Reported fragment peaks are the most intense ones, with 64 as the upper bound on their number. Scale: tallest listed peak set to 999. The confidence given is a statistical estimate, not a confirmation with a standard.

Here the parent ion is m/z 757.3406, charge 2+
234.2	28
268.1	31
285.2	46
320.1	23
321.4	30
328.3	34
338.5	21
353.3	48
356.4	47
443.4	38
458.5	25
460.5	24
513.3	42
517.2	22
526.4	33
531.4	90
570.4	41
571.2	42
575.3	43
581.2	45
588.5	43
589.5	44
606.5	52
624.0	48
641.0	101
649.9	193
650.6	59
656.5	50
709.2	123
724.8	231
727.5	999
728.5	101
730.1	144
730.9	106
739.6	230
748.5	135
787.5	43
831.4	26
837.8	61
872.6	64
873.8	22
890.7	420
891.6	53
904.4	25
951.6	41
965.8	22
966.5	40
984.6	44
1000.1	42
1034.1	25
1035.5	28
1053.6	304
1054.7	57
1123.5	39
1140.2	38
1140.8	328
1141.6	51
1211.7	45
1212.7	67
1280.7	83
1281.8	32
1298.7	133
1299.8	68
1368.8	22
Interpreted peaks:
234.2	y2
285.2	b3-H2O
353.3	y3-H2O
356.4	b4-H2O
443.4	b5-H2O
513.3	y4-H2O
531.4	y4
641.0	b11(2+) or y11-H2O(2+)
649.9	y11(2+)
727.5	y6
728.5	y6 iso1
748.5	p-H2O(2+)
787.5	b7
872.6	y7-H2O
890.7	y7
891.6	y7 iso1
966.5	b9-NH3
1053.6	y8
1054.7	y8 iso1
1123.5	y9-NH3
1140.8	y9
1141.6	y9 iso1
1211.7	y10
1280.7	b11 or y11-H2O
1298.7	y11
1299.8	y11 iso1
Likeliest peptide: SQSASYYPVC(cam)HSK
Certainty: very high
Close rivals: none found
Explained intensity: 64%; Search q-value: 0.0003; Protein: Protein TANC2 (TANC2, Q9HCD6); Species: Homo sapiens; Residues the ladder does not order: S1-Q2, P8-V9, C10-H11, S12-K13

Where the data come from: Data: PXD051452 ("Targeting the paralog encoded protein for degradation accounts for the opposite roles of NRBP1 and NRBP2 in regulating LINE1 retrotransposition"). The material is from Homo sapiens. Conditions of this sample: strain: MCF-7; material: cells; extract: immunoprecipitate, in-gel trypsin digest. Enzymatic digestion was performed using trypsin. Expect fragment mass errors of up to 0.5 m/z.